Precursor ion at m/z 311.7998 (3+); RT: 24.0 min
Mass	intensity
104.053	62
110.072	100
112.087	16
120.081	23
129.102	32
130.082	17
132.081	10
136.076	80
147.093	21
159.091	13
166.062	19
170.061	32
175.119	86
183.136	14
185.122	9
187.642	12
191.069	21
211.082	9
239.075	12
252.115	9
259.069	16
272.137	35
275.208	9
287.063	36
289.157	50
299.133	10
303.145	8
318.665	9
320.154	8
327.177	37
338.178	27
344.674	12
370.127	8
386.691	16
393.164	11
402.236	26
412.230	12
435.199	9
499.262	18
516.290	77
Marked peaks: 175.119 [y1], 289.157 [y2], 516.290 [y4], 327.177 [y5++], 272.137 [y2-NH3], 499.262 [y4-NH3], 318.665 [y5-NH3++], 393.164 [y6-NH3++], 259.069 [int. C[Methylthio]H-CO], 287.063 [int. C[Methylthio]H], 104.053 [immonium M], 110.072 [immonium H], 112.087 [immonium R-NH3]
Top candidate: MC[Methylthio]HNINR - 0.95
Modifications: methylthio (MMTS) blocking on C2; Calculated monoisotopic mass: 932.3779 Da; Mass error: -0.3 ppm; Precursor neutral mass: 932.378 Da; Residues whose order the peaks leave open: M1-C2, N4-I5

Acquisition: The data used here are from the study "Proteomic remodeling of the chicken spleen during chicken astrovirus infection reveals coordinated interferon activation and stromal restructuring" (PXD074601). The sample was obtained from Gallus gallus. Recorded for this sample: strain: specific-pathogen-free White Leghorn; material: spleen; time: 4 days post-infection. Digest: trypsin. Run on Q Exactive.